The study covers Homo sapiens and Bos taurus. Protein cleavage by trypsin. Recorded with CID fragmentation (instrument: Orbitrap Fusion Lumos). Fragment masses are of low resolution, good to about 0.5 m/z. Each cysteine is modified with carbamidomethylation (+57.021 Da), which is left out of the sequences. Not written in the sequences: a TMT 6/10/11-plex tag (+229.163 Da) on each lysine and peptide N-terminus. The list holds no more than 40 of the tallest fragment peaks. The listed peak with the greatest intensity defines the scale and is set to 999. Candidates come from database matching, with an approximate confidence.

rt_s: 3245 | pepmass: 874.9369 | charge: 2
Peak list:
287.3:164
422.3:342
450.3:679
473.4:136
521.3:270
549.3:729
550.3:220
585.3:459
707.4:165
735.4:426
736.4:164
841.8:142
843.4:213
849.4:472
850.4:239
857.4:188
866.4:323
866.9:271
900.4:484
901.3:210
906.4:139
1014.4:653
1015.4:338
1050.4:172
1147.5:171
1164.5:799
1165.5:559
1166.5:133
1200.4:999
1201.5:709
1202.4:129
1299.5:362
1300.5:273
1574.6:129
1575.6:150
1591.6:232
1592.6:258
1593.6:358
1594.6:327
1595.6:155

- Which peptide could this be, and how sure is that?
  GYVWNGGSNPQANR
Estimated confidence: firm
Alternatives: none close

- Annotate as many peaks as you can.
  1200.4 = y_11, 1164.5 = b_9, 549.3 = b_3, 1201.5 = y_11 isotope, 450.3 = b_2, 1014.4 = y_10, 1165.5 = b_9 isotope, 900.4 = y_9, 849.4 = b_5, 585.3 = y_5, 735.4 = b_4, 1299.5 = y_12, 422.3 = a_2 or y_8²⁺, 1015.4 = y_10 isotope, 1300.5 = y_12 isotope, 866.9 = precursor-NH3²⁺, 521.3 = a_3, 850.4 = b_5 isotope, 550.3 = b_3 isotope, 843.4 = y_8, 901.3 = y_9 isotope, 1050.4 = b_8, 1147.5 = b_9-NH3, 707.4 = a_4, 287.3 = b_1, 736.4 = b_4 isotope, 1575.6 = b_13 isotope, 906.4 = b_6, 1574.6 = b_13

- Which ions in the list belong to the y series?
  y5, y8, y9, y10, y11 and y12.

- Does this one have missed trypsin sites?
  No missed sites.

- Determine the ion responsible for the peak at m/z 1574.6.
  m/z 1574.6 = b_13; the first 13 residues (GYVWNGGSNPQAN), charge 1+.

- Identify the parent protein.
  Serine/threonine-protein kinase RIO1 (RIOK1, Q9BRS2, Homo sapiens), residues 82 to 95.